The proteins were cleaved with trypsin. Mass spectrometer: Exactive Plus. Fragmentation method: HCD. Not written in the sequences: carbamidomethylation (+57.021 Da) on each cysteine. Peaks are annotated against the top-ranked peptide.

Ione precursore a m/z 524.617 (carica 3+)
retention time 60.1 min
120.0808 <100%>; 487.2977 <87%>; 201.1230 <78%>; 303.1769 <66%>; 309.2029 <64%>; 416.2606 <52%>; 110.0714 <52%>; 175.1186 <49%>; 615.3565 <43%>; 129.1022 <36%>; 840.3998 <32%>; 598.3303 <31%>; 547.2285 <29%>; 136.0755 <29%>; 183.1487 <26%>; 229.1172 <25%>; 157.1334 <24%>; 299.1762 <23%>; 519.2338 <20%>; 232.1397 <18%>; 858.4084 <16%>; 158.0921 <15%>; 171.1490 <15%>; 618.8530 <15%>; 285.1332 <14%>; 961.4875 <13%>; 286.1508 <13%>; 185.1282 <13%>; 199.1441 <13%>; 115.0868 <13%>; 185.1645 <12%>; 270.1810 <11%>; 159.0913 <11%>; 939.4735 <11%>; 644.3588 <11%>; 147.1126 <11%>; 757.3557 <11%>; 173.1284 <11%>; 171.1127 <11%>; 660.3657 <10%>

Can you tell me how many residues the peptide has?
Its length is 14 residues.

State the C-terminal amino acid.
Arginine, i.e. R.

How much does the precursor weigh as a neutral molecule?
With 1.00728 as the proton mass, (m/z − 1.00728) × 3 = 1570.829 Da.

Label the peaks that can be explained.
y1	175.1186
y2	232.1397
y3	303.1769
y4	416.2606
y5	487.2977
y6	615.3565
b4	547.2285
b7	858.4084
y1-NH3	158.0921
y3-NH3	286.1508
y6-NH3	598.3303
b7-H2O	840.3998
b8-H2O	939.4735
a4	519.2338
internal AI-CO	157.1334
internal TV-CO	173.1284
internal AI	185.1282
internal TV	201.1230
internal FH	285.1332
immonium H	110.0714
immonium F	120.0808

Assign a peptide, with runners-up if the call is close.
  FDFHPLTVQAIAGR (prob. 99%)

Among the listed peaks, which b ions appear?
b4 and b7.

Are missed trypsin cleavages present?
No, none.

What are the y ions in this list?
y1, y2, y3, y4, y5 and y6.

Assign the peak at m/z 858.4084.
The ion b7 accounts for m/z 858.4084: the first 7 residues (FDFHPLT), charge 1+.